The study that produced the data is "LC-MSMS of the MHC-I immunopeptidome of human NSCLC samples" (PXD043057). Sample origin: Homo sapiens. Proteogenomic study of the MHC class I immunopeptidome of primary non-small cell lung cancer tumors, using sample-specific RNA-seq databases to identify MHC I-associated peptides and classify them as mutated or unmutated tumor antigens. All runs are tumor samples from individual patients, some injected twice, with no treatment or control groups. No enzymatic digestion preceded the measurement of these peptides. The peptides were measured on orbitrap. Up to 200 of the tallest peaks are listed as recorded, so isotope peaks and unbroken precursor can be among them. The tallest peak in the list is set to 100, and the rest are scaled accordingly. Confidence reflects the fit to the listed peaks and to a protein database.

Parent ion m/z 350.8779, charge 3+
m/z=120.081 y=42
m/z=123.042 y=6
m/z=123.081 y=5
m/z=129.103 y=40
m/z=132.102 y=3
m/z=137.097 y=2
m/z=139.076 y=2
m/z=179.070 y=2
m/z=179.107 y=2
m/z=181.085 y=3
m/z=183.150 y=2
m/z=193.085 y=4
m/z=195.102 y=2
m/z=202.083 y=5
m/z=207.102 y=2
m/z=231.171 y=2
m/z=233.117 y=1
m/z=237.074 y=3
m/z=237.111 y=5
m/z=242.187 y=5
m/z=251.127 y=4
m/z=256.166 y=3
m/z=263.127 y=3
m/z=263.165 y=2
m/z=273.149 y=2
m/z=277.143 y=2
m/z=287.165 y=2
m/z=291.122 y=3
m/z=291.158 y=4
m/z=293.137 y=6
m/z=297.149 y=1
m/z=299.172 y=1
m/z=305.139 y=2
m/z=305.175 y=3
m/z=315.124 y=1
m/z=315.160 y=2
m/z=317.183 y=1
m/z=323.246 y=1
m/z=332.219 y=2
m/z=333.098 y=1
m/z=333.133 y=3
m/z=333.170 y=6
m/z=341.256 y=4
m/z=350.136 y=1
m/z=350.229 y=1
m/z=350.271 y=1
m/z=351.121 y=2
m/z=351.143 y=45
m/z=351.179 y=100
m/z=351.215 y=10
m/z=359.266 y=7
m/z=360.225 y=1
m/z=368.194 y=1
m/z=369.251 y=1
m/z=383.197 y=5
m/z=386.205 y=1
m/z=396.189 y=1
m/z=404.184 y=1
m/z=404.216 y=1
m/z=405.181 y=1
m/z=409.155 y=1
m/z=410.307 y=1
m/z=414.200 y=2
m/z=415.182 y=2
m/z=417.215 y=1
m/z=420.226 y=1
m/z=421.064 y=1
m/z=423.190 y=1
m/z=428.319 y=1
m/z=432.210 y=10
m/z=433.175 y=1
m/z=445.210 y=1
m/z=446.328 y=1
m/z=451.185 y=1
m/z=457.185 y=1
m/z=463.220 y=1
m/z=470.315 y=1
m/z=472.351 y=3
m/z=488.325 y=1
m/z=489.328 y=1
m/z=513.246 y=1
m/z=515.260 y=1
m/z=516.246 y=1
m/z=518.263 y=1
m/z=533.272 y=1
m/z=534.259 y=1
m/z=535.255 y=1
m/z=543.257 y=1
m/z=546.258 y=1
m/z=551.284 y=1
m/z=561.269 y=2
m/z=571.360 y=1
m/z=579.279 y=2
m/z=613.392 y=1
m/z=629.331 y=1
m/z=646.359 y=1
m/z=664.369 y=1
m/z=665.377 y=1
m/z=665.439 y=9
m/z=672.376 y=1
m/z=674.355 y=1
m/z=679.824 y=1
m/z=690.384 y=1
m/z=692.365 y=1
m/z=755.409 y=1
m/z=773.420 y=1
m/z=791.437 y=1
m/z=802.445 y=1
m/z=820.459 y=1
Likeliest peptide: KTSDFLKVL (very strong, 99%)
Mods: none
Elemental formula: C49H83N11O14
Theoretical neutral mass: 1049.6121 Da
Matched intensity: 21%
Bonds covered: 6 of 8
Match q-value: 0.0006
Precursor neutral mass: 1049.612 Da
Explained peaks: 120.081 (imm. F) | 132.102 (y1) | 231.171 (y2) | 299.172 (b3-H2O) | 317.183 (b3) | 341.256 (y3-H2O) | 350.136 (int. SDF) | 359.266 (y3) | 404.216 (a4) | 414.200 (b4-H2O) | 415.182 (b4-NH3) | 432.210 (b4) | 451.185 (int. TSDF) | 463.220 (int. SDFL) | 472.351 (y4) | 488.325 (int. FLKV) | 489.328 (int. FLKV iso1) | 551.284 (a5) | 561.269 (b5-H2O) | 579.279 (b5) | 664.369 (a6) | 665.377 (a6 iso1) | 674.355 (b6-H2O) | 692.365 (b6) | 802.445 (b7-H2O) | 820.459 (b7)